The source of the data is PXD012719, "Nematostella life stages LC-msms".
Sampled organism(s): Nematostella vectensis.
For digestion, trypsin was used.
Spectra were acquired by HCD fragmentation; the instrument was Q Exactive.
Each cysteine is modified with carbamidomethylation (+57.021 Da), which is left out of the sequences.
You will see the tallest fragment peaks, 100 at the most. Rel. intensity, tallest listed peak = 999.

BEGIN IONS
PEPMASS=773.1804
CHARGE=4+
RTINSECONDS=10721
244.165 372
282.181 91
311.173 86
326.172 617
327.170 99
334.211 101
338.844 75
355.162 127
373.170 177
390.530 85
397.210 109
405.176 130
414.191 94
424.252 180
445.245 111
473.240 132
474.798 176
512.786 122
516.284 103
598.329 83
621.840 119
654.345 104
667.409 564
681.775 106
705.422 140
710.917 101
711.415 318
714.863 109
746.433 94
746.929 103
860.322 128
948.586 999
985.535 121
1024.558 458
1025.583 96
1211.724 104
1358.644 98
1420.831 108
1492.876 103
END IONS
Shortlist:
1. N(+0.98)GVTPLASIVAFADAAVAPIDFPIAPAAAIPK - leaning
Precursor neutral mass: 3088.692 Da
Annotated peaks: 244.165 y2, 282.181 internal PLA, 311.173 internal APAA, 326.172 internal PID, 334.211 y7^2+, 355.162 b4-H2O, 373.170 b4, 397.210 internal APID, 405.176 internal AFAD, 424.252 internal PAAAI, 473.240 internal PIDF, 474.798 y10^2+, 654.345 b7, 667.409 y7, 710.917 y14^2+, 746.433 y15^2+, 746.929 y15^2+ isotope, 948.586 y10, 1024.558 b11, 1420.831 y14